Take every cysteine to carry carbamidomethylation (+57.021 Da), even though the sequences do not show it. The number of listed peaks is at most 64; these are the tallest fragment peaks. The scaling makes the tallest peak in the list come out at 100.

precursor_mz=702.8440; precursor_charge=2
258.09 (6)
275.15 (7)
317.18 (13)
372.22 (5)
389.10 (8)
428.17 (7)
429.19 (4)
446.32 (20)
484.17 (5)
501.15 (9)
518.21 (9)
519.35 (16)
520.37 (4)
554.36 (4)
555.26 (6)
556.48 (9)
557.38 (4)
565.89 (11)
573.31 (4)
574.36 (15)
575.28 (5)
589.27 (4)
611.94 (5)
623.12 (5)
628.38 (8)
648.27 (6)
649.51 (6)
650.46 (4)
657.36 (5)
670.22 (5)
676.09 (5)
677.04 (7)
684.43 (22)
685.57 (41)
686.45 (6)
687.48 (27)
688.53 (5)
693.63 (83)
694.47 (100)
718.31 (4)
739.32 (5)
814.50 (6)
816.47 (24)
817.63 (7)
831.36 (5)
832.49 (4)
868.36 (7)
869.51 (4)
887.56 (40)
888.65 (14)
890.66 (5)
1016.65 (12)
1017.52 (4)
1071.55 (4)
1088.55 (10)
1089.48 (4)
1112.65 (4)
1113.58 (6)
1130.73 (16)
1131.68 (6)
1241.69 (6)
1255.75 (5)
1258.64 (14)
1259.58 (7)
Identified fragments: 258.09 -> b(2)-NH3 | 275.15 -> b(2) | 317.18 -> y(3) | 372.22 -> b(3)-NH3 | 389.10 -> b(3) | 446.32 -> y(4) | 501.15 -> b(4)-NH3 | 518.21 -> b(4) | 565.89 -> y(10)²⁺ | 574.36 -> y(5) | 575.28 -> y(5) isotope | 589.27 -> b(5) | 687.48 -> y(6) | 688.53 -> y(6) isotope | 693.63 -> parent-H2O²⁺ | 718.31 -> b(6) | 816.47 -> y(7) | 817.63 -> y(7) isotope | 831.36 -> b(7) | 887.56 -> y(8) | 888.65 -> y(8) isotope | 1016.65 -> y(9) | 1017.52 -> y(9) isotope | 1071.55 -> b(9)-NH3 | 1088.55 -> b(9) | 1089.48 -> b(9) isotope | 1112.65 -> y(10)-H2O | 1113.58 -> y(10)-NH3 | 1130.73 -> y(10) | 1131.68 -> y(10) isotope | 1258.64 -> b(11) | 1259.58 -> b(11) isotope
Candidates, best first: {"CNNEAELKEGIK": "99%"}
Modified residues: only the fixed ones
Matched intensity: 55%
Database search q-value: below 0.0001
Protein: D-alanine--D-alanine ligase (ddl, A6QIS7)
Measured neutral mass: 1403.673 Da

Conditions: Species sampled: Staphylococcus aureus subsp. aureus str. Newman. Conditions of this sample: strain: Newman; material: cells; medium: chemically defined medium without methionine; treatment: methionine addition after methionine deprivation; dose: 10 mM methionine; time: 240 min after methionine addition; method: Orbitrap Elite, label-free. Protease for the digest: trypsin. The data were collected using CID fragmentation. Low-resolution MS/MS; allow 0.5 m/z on fragment masses.